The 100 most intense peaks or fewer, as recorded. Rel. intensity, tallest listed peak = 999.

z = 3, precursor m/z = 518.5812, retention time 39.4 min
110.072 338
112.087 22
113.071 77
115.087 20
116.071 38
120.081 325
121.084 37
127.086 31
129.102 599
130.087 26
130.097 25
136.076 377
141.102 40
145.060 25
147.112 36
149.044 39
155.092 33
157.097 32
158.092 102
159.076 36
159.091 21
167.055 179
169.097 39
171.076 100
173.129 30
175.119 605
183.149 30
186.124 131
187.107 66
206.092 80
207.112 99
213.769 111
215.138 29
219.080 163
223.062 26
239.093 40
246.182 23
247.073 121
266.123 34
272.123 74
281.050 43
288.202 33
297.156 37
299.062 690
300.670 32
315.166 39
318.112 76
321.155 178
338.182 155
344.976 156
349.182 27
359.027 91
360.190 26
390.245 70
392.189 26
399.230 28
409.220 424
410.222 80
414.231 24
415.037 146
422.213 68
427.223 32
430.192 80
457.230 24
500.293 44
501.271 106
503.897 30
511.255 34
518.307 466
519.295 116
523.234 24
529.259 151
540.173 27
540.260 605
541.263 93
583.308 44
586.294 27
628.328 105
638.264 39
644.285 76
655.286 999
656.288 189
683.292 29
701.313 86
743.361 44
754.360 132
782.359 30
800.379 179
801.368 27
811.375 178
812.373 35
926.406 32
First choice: VGKEDVDGVDMAYR
Certainty: 99%
Elemental formula: C65H104N18O24S
Theoretical neutral mass: 1552.7192 Da
Bond coverage: 11 of 13
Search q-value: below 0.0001
Protein: Alanine--tRNA ligase (DPMN_169393, A0A9D4DV47)
Location: 123-136
Organism: Dreissena polymorpha
Precursor neutral mass: 1552.722 Da
Stretches of unproven order: V1-G2, K3-E4
Ions assigned: [(175.119, "y1"), (338.182, "y2"), (409.220, "y3"), (540.260, "y4"), (655.286, "y5"), (754.360, "y6"), (811.375, "y7"), (926.406, "y8"), (157.097, "b2"), (414.231, "b4"), (529.259, "b5"), (628.328, "b6"), (743.361, "b7"), (800.379, "b8"), (158.092, "y1-NH3"), (321.155, "y2-NH3"), (392.189, "y3-NH3"), (523.234, "y4-NH3"), (638.264, "y5-NH3"), (511.255, "b5-H2O"), (782.359, "b8-H2O"), (129.102, "a2"), (186.124, "internal GK"), (219.080, "internal DM-CO"), (247.073, "internal DM"), (272.123, "internal VDG"), (297.156, "internal GKE-H2O"), (315.166, "internal GKE"), (318.112, "internal DMA"), (430.192, "internal GKED"), (112.087, "imm. R-NH3"), (136.076, "imm. Y"), (410.222, "y3 M+1"), (541.263, "y4 M+1"), (656.288, "y5 M+1"), (812.373, "y7 M+1")]

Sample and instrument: The sample originates from Dreissena polymorpha. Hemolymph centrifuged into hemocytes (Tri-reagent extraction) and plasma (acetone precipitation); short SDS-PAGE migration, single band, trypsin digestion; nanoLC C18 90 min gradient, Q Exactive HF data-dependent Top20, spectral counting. Proteins were cut into peptides with trypsin. Analysis was carried out on Q Exactive HF.